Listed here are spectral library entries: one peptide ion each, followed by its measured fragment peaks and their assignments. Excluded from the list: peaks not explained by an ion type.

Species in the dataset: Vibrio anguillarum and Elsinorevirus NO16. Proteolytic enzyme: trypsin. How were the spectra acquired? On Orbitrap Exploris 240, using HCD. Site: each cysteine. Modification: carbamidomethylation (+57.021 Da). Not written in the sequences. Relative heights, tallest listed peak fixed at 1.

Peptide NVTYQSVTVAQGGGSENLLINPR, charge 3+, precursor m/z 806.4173
101.071/0.192 immonium Q
136.075/0.126 immonium Y
173.128/0.102 int. VT-CO
175.119/0.211 y1
186.123/1.000 a2
200.103/0.169 int. AQ
201.124/0.189 int. VT
214.118/0.527 b2
257.126/0.078 int. AQG
272.172/0.653 y2
292.129/0.139 int. YQ
297.154/0.475 b3-H2O
315.166/0.218 b3
369.186/0.087 y3-NH3
386.215/0.646 y3
460.216/0.154 b4-H2O
499.300/0.535 y4
612.382/0.600 y5
725.472/0.251 y6
774.380/0.110 b7-H2O
822.481/0.098 y7-NH3
839.509/0.327 y7
875.424/0.193 b8-H2O
968.557/0.155 y8
1055.583/0.168 y9
1112.614/0.190 y10
1169.623/0.331 y11
1226.643/0.823 y12
1337.689/0.126 y13-NH3
1354.716/0.172 y13
1425.730/0.280 y14
How sure: 99%

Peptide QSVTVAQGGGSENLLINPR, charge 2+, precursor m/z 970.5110
175.119/0.328 y1
216.097/0.247 b2
272.172/0.302 y2
297.155/0.322 b3-H2O
386.211/0.260 y3
398.201/0.279 b4-H2O
399.190/0.283 b4-NH3
612.387/0.268 y5
1226.653/1.000 y12
1354.689/0.280 y13
1425.745/0.879 y14
1625.861/0.402 y16
How sure: 99%

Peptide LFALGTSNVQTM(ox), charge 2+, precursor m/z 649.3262
101.071/0.077 immonium Q
120.080/0.602 immonium F
157.134/0.123 int. AL-CO
159.076/0.083 int. GT
166.053/0.878 y1
185.128/0.049 int. AL
202.082/0.125 int. SN
203.102/0.209 y2-CH4SO
212.105/0.047 int. QT-H2O
214.120/0.035 int. NV
219.113/0.104 int. FA
228.134/0.050 int. VQ
230.113/0.059 int. QT
233.164/0.901 a2
249.090/0.191 y2-H2O
261.159/1.000 b2
267.101/0.985 y2
301.153/0.070 int. SNV
332.196/0.562 b3
377.147/0.305 y3-H2O
378.133/0.166 y3-NH3
389.219/0.055 int. FALG
395.159/0.096 y3
402.200/0.043 int. TSNV
476.218/0.043 y4-H2O
585.340/0.064 b6-H2O
804.419/0.043 b8
835.362/0.057 y8-H2O
How sure: 99%

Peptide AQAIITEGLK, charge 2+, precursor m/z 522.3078
101.071/0.106 immonium Q
129.102/0.077 y1-H2O
147.113/0.196 y1
172.109/0.107 a2
183.076/0.450 b2-NH3
200.103/1.000 b2
271.140/0.263 b3
288.119/0.116 int. TEG
313.189/0.122 int. QAI
317.219/0.201 y3
367.198/0.069 b4-NH3
384.225/0.219 b4
446.259/0.131 y4
477.786/0.095 y9-H2O²⁺
547.307/0.305 y5
660.393/0.319 y6
773.472/0.182 y7
844.516/0.430 y8
How sure: 99%

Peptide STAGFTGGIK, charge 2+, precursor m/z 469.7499
120.081/1.000 immonium F
129.102/0.235 y1-H2O
147.113/0.228 y1
161.092/0.724 a2
171.076/0.752 b2-H2O
189.087/0.342 b2
242.113/0.151 b3-H2O
260.197/0.126 y2
317.220/0.134 y3
374.239/0.289 y4
475.288/0.332 y5
622.365/0.261 y6
679.378/0.628 y7
750.412/0.564 y8
How sure: 99%

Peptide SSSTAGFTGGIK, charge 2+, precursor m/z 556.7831
120.081/0.311 immonium F
129.102/0.394 y1-H2O
130.087/0.159 y1-NH3
147.076/0.765 a2
147.113/0.374 y1
157.061/0.280 b2-H2O
175.071/0.495 b2
244.093/0.281 b3-H2O
260.197/0.695 y2
317.219/0.216 y3
374.240/0.318 y4
475.291/0.518 y5
622.356/0.283 y6
679.379/1.000 y7
750.411/0.947 y8
851.453/0.340 y9
938.485/0.359 y10
How sure: 99%